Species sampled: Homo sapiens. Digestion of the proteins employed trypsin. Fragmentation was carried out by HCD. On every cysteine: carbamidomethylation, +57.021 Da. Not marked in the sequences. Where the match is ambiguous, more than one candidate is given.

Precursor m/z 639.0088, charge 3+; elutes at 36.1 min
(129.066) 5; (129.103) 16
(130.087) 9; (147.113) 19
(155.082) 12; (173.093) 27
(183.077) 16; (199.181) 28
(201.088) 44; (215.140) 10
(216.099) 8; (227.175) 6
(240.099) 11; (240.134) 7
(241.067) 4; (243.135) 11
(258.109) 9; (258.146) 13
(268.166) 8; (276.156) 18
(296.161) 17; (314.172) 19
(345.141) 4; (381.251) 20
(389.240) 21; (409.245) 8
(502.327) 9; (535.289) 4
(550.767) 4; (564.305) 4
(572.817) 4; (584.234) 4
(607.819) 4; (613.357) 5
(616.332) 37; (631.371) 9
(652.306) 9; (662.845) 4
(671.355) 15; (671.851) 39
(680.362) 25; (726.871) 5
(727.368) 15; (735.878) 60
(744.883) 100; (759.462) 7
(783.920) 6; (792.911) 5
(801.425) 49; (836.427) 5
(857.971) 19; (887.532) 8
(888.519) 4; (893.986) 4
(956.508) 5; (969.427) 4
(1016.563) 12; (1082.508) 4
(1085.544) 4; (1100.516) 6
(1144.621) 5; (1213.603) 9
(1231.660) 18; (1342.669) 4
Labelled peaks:
147.113,y1
276.156,y2
389.240,y3
502.327,y4
631.371,y5
759.462,y6
887.532,y7
1016.563,y8
1144.621,y9
572.817,y9²⁺
1231.660,y10
616.332,y10²⁺
680.362,y11²⁺
744.883,y12²⁺
801.425,y13²⁺
857.971,y14²⁺
201.088,b2
314.172,b3
129.103,y1-H2O
130.087,y1-NH3
258.146,y2-H2O
613.357,y5-H2O
564.305,y9-NH3²⁺
607.819,y10-NH3²⁺
671.355,y11-H2O²⁺
671.851,y11-NH3²⁺
735.878,y12-H2O²⁺
792.911,y13-NH3²⁺
183.077,b2-H2O
296.161,b3-H2O
409.245,b4-H2O
173.093,a2
199.181,internal LI-CO
215.140,internal IQ(deam)-CO
216.099,internal QS
227.175,internal LI
243.135,internal IQ(deam)
258.109,internal Q(deam)Q
345.141,internal Q(deam)QS
Candidate peptides:
  EALIQ(deam)QSQEQKEILEK - fairly high
Monoisotopic mass: 1913.9946 Da | Precursor mass error: +5.2 ppm | Matched intensity: 82% | Cleavages seen: 14 of 15 | Protein match: Coiled-coil domain-containing protein 91 (CCDC91, Q7Z6B0) | Location: 275-290 | Order not fixed by the main ion series: E1-A2